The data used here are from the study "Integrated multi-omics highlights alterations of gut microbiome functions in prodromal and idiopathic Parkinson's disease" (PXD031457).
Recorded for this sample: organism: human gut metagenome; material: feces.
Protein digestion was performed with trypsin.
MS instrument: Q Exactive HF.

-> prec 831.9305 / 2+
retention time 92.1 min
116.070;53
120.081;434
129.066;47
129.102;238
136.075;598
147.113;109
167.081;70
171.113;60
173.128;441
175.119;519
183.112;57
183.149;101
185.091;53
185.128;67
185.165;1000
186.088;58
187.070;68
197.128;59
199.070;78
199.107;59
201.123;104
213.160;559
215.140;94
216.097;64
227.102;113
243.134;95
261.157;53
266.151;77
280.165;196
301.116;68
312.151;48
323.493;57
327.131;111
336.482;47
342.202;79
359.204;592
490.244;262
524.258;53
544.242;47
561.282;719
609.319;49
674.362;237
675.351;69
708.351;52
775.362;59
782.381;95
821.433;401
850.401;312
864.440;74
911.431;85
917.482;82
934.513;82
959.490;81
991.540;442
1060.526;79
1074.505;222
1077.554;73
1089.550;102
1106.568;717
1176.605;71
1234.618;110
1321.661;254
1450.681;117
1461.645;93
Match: VIESQN[+0.9840]GLFIAMPSR
Conf.: very strong
Elemental formula: C73H119N19O23S
Theoretical neutral mass: 1661.8447 Da
Precursor mass error: +1.1 ppm
Share of listed intensity explained: 62%
Bonds covered: 12 of 14
Precursor neutral mass: 1661.846 Da
Residues whose order the peaks leave open: V1-I2, P13-S14
Interpreted peaks:
120.08 immonium F
167.08 internal PS-H2O
171.11 internal GL
175.12 y1
185.09 internal PS
185.13 internal IA
185.17 a2
213.16 b2
215.14 internal IE-CO
216.10 internal SQ
243.13 internal IE
261.16 internal LF
301.12 internal QN[+0.9840]G
342.20 b3
359.20 y3
490.24 y4
561.28 y5
674.36 y6
821.43 y7
917.48 y8-NH3
934.51 y8
991.54 y9
1106.57 y10
1234.62 y11
1321.66 y12